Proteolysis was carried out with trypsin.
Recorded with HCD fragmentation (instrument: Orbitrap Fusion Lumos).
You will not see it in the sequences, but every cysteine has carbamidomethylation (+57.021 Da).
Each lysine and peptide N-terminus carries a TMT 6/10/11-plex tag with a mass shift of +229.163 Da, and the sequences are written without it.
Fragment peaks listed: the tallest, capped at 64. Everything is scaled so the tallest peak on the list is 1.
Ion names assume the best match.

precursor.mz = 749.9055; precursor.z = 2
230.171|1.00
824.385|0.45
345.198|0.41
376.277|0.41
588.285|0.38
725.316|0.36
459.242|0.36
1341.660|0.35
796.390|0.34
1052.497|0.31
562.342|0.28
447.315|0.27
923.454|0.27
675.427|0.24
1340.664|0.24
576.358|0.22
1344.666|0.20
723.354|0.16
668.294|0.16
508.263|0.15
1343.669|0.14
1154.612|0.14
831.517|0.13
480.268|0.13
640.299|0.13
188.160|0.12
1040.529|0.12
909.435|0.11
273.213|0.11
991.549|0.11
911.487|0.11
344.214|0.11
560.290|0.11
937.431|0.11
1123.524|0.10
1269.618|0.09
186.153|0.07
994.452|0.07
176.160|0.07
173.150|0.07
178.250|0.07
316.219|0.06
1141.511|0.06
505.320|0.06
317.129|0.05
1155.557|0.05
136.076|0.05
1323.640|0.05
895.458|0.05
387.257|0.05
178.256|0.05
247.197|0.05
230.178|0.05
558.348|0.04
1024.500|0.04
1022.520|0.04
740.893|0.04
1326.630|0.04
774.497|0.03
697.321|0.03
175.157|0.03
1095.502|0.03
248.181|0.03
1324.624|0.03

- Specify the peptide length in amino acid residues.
  Residues: 9.

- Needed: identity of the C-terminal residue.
  Residue: lysine (K).

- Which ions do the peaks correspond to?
  y1 at 376.277 | y2 at 447.315 | y3 at 576.358 | y4 at 675.427 | y5 at 774.497 | y6 at 831.517 | y7 at 991.549 | y8 at 1154.612 | b1 at 345.198 | b2 at 508.263 | b3 at 668.294 | b4 at 725.316 | b5 at 824.385 | b6 at 923.454 | b7 at 1052.497 | y3-H2O at 558.348 | a2 at 480.268 | a3 at 640.299 | a4 at 697.321 | a5 at 796.390 | a6 at 895.458 | a7 at 1024.500 | internal-CGV at 317.129 | immonium Y at 136.076 | cleaved tag at 230.171

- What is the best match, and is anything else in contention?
  DYCGVVEAK
Confidence in the match: 0.99
Looks chimeric with: NDEYWGEK (2+, m/z 749.89): b2 at 459.242 | y2 at 505.320 | y3 at 562.342 | b3 at 588.285 | y5 at 911.487 | b5 at 937.431 | b6 at 994.452 | y6 at 1040.529 | y7 at 1155.557